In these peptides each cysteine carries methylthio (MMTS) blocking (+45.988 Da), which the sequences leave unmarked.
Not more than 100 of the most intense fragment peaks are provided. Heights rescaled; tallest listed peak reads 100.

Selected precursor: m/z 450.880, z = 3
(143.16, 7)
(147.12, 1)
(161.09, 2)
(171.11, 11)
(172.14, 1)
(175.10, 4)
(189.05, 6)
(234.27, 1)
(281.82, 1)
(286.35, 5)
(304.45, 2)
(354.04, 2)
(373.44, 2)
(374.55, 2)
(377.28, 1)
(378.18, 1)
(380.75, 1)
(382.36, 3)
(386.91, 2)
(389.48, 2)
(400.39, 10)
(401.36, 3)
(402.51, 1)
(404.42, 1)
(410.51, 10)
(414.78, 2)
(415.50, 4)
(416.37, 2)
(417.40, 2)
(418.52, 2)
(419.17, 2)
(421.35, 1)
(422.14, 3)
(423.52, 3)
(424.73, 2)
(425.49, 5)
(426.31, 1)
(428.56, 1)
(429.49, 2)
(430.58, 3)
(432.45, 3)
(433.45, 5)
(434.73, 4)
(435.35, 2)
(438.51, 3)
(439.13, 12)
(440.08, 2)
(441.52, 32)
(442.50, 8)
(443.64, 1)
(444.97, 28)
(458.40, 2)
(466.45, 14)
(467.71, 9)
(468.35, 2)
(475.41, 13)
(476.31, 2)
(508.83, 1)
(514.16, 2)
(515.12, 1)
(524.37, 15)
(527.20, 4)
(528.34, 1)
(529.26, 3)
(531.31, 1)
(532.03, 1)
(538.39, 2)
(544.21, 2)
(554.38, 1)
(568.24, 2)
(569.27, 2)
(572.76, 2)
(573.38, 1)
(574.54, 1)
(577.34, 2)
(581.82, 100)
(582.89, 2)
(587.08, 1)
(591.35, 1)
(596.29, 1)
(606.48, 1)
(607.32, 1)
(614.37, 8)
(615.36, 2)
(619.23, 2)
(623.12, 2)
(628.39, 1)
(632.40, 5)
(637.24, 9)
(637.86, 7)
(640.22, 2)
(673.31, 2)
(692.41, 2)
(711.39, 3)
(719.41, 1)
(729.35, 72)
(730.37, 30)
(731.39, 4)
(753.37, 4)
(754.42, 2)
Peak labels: 161.09 is a_2 | 171.11 is b_2-H2O | 175.10 is y_1 | 189.05 is b_2 | 410.51 is y_7^2 | 444.97 is precursor-H2O^3 | 467.71 is y_8^2 | 524.37 is y_9^2 | 581.82 is y_10^2 | 632.40 is y_11^2
Proposed sequence: STDIDLSGHSYR (99%)
PTMs: none
Elemental formula: C56H87N17O22
Calculated monoisotopic mass: 1349.6212 Da
Explained intensity: 33%
Backbone bonds with an ion: 6 of 11
From protein: Cell surface glycoprotein 1 (BEMITA_LOCUS10486, A0A9P0CBH7)
Residues: 231-242
Taxon: Bemisia tabaci
Precursor neutral mass: 1349.618 Da
Order not fixed by the main ion series: L6-Y11

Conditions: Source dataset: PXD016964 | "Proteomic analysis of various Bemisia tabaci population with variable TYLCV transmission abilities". Species: Bemisia tabaci. Sample details: material: whole adult insects; medium: cotton seedlings. Proteolysis was carried out with trypsin. The measurements were made on LTQ Orbitrap Velos. Fragment masses are of low resolution, good to about 0.5 m/z.